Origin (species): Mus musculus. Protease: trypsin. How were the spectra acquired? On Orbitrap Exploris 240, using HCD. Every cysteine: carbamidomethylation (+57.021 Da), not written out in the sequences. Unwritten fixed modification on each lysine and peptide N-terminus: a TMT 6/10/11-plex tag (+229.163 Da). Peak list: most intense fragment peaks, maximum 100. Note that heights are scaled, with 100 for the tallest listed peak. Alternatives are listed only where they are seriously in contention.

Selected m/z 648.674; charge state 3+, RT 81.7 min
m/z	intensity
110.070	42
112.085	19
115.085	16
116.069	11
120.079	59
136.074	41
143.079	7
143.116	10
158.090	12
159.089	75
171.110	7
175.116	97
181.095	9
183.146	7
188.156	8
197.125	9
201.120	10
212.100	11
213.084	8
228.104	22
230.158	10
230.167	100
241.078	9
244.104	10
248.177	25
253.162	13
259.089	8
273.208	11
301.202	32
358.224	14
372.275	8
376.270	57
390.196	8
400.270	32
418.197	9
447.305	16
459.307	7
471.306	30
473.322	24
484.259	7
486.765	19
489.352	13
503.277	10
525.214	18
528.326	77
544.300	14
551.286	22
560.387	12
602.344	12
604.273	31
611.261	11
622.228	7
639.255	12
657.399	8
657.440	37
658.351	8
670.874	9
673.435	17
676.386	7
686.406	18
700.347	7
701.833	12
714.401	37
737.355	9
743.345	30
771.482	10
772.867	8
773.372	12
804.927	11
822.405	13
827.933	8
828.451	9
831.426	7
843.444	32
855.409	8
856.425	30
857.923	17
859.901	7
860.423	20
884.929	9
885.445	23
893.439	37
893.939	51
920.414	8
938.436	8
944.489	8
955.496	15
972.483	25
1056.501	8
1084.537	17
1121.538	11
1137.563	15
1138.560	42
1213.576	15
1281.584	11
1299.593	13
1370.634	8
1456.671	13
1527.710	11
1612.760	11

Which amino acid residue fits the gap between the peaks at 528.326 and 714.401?
The residue mass of tryptophan (W) is 186.079, which matches the gap of 186.075.

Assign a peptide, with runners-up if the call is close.
AVAGWEEVLRWQDR (prob. 0.99)

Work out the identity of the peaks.
112.085 [Imm-R-NH3], 158.090 [y1-NH3], 159.089 [Imm-W], 175.116 [y1], 230.167 [tag ion], 273.208 [a1], 301.202 [b1], 372.275 [a2], 400.270 [b2], 418.197 [y3], 471.306 [b3], 486.765 [y7^2], 528.326 [b4], 551.286 [y8^2], 604.273 [y4], 670.874 [b10^2], 686.406 [a5], 714.401 [b5], 737.355 [y11^2], 743.345 [y5-NH3], 772.867 [y12^2], 773.372 [y12^2 isotope], 822.405 [y13^2], 827.933 [b12^2], 843.444 [b6], 856.425 [y6-NH3], 885.445 [b13^2], 944.489 [a7], 955.496 [y7-NH3], 972.483 [b7], 1084.537 [y8-NH3], 1213.576 [y9-NH3], 1456.671 [y11-NH3], 1527.710 [y12-NH3]